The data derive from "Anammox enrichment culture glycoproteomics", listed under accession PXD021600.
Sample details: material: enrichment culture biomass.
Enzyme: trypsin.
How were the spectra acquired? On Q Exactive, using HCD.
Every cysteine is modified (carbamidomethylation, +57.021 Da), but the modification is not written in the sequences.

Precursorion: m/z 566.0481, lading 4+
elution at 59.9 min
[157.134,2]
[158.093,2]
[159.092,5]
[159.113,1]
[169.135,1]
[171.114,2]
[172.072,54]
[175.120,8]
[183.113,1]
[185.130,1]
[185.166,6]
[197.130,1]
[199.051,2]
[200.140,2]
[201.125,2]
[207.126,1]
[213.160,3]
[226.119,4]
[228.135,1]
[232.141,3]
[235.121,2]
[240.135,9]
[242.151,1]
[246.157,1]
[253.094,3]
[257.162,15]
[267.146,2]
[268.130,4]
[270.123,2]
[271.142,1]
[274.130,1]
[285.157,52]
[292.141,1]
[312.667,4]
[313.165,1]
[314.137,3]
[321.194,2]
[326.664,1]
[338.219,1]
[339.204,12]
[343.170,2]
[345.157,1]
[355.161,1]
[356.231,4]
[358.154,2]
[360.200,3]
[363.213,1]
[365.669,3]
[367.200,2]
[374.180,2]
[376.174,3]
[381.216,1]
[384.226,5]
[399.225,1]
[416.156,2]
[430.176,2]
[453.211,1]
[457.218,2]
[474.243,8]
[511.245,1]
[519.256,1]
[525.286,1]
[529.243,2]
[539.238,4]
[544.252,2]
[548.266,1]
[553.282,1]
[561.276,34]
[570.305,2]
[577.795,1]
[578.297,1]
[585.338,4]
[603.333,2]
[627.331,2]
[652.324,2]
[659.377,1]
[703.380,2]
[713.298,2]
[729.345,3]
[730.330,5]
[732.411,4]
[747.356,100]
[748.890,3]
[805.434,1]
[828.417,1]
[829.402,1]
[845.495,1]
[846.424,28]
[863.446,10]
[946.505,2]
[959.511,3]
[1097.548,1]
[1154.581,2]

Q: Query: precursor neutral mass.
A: Take the m/z, subtract 1.00728, multiply what remains by 4, and you get 2260.163 Da.

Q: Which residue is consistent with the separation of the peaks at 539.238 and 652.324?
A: The peaks are 113.086 apart, matching leucine or isoleucine (L/I) with residue mass 113.084.

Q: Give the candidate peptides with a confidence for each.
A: HTHYIIGSVVGPHPYPTMVR (confidence 99%)

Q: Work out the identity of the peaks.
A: 846.424 (y7-NH3+); 257.162 (y2-NH3+); 863.446 (y7+); 175.120 (y1+); 539.238 (b4+); 376.174 (b3+); 748.890 (y14++); 603.333 (y5+); 1154.581 (y10+); 627.331 (y11++); 158.093 (y1-NH3+); 652.324 (b5+); 270.123 (b4++); 578.297 (y10++ M+1); 577.795 (y10++); 326.664 (b5++); 511.245 (a4+); 805.434 (y15++)

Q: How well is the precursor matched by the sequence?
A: Theoretical m/z 566.0467; mass error +2.5 ppm.